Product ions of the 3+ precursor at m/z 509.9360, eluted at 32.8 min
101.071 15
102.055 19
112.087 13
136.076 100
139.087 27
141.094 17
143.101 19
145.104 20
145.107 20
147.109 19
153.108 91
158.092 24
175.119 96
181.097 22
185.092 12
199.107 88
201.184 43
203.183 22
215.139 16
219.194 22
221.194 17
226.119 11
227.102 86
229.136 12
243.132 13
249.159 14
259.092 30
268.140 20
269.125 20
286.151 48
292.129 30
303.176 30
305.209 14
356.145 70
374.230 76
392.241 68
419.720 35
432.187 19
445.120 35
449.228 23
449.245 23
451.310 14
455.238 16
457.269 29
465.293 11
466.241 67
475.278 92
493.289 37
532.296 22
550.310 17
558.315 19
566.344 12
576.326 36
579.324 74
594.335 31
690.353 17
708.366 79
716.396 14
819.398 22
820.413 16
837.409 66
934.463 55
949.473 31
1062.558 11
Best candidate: [+304.2054]-STTPEELYQR 0.99
Chemical formula: C59[13C]7H106N17[15N]O23
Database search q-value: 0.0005
Peak labels:
101.071 15 immonium Q
102.055 19 immonium E
112.087 13 immonium R-NH3
136.076 100 immonium Y
139.087 27 ?
141.094 17 ?
143.101 19 ?
145.104 20 ?
145.107 20 ?
147.109 19 ?
153.108 91 ?
158.092 24 y1-NH3
175.119 96 y1
181.097 22 TP-H2O internal
185.092 12 ?
199.107 88 TP internal
201.184 43 ?
203.183 22 ?
215.139 16 EL-CO internal
219.194 22 ?
221.194 17 ?
226.119 11 ?
227.102 86 PE internal
229.136 12 ?
243.132 13 EL internal
249.159 14 ?
259.092 30 EE internal
268.140 20 ?
269.125 20 ?
286.151 48 y2-NH3
292.129 30 YQ internal
303.176 30 y2
305.209 14 intact tag
356.145 70 PEE internal
374.230 76 ?
392.241 68 b1
419.720 35 ?
432.187 19 ?
445.120 35 ?
449.228 23 ?
449.245 23 ?
451.310 14 ?
455.238 16 ?
457.269 29 ?
465.293 11 a2
466.241 67 y3
475.278 92 b2-H2O
493.289 37 b2
532.296 22 ?
550.310 17 ?
558.315 19 ?
566.344 12 a3
576.326 36 b3-H2O
579.324 74 y4
594.335 31 b3
690.353 17 y5-H2O
708.366 79 y5
716.396 14 ?
819.398 22 y6-H2O
820.413 16 y6-H2O+i
837.409 66 y6
934.463 55 y7
949.473 31 b6
1062.558 11 b7

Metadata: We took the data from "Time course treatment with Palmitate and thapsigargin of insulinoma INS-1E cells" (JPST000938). Sample from Rattus rattus. Sample details: material: INS-1E insulinoma cells; strain: INS-1E. enzyme=trypsin. Fragment spectra were generated by HCD and measured on LTQ Orbitrap Velos.